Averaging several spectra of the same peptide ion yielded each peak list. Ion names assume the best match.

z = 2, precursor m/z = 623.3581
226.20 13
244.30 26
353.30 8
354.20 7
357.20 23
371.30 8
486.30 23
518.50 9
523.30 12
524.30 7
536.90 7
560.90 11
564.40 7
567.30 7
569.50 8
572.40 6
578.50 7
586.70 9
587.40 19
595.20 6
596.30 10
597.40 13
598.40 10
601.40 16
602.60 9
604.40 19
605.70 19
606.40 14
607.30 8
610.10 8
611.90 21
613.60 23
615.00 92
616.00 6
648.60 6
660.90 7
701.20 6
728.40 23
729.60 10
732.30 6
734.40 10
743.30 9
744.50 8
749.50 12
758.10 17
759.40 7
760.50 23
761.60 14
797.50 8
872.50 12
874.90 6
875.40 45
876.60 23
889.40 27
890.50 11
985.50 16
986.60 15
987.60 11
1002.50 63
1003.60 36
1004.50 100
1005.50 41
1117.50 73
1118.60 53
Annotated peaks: 357.20: y3 +LPK; 486.30: y4 +E; 728.40: y6 +IE; 875.40: y7 +F; 1004.50: y8 +E; 1117.50: y9 +I; 371.30: b3 +KIE; 760.50: b6 +FIE; 889.40: b7 +E; 1002.50: b8 +L; 226.20: y2-H2O; 353.30: b3-H2O; 743.30: b6-NH3; 985.50: b8-NH3; 732.30: a6; 729.60: y6 M+1; 761.60: b6 M+1; 876.60: y7 M+1; 890.50: b7 M+1; 1003.60: b8 M+1; 1005.50: y8 M+1; 1118.60: y9 M+1
Proposed peptides:
1. KIEFIEELPK, very high, 99%
Elemental formula: C59H96N12O17
Calculated mass: 1244.7016 Da
Intensity explained: 54%
Cleavages seen: 7 of 9
Protein match: Acyl-coenzyme A synthetase ACSM3, mitochondrial (Acsm3, Q6SKG1)
Protein positions: 552-561
Organism: Rattus norvegicus

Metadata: Species of origin: Rattus norvegicus. How were the ions fragmented? By CID. MS2 resolution: low (0.5 m/z tolerance).